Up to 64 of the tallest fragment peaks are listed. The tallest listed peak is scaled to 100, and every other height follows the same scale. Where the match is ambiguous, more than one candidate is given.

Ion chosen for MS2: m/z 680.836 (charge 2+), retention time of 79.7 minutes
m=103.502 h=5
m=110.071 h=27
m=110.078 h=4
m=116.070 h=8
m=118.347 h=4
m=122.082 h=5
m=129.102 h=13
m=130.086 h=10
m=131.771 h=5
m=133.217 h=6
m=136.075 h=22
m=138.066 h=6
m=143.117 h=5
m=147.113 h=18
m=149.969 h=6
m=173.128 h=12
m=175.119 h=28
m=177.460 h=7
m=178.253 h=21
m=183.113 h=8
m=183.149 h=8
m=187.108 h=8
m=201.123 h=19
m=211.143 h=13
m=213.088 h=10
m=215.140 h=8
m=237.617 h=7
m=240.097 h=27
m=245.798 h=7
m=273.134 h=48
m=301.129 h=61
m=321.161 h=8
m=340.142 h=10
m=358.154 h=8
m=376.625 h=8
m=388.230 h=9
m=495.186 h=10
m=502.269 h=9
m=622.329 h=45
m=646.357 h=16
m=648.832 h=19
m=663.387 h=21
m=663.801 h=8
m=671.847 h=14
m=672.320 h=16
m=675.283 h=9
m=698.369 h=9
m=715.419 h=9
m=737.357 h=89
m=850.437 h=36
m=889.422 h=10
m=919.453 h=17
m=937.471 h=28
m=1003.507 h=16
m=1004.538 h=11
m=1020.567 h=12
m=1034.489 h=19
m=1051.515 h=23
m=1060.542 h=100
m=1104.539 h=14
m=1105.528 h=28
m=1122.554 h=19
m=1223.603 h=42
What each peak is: 175.119 (y1 +R); 663.387 (y5); 1003.507 (y8 +PQD); 502.269 (y8^2); 1060.542 (y9 +G); 1223.603 (y10 +Y); 301.129 (b2 +HY); 358.154 (b3 +G); 646.357 (y5-NH3); 340.142 (b3-H2O); 273.134 (a2); 672.320 (p-NH3^2); 110.071 (H immonium); 136.075 (Y immonium)
Candidate peptides:
#1 HYGPQDFEVLR [99%]
PTMs: none
Explained intensity: 37%
Bonds covered: 5 of 10
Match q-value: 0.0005

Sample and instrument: Sample conditions: organism: Saccharomyces cerevisiae. Protease for the digest: trypsin. Precursor fragmentation: HCD.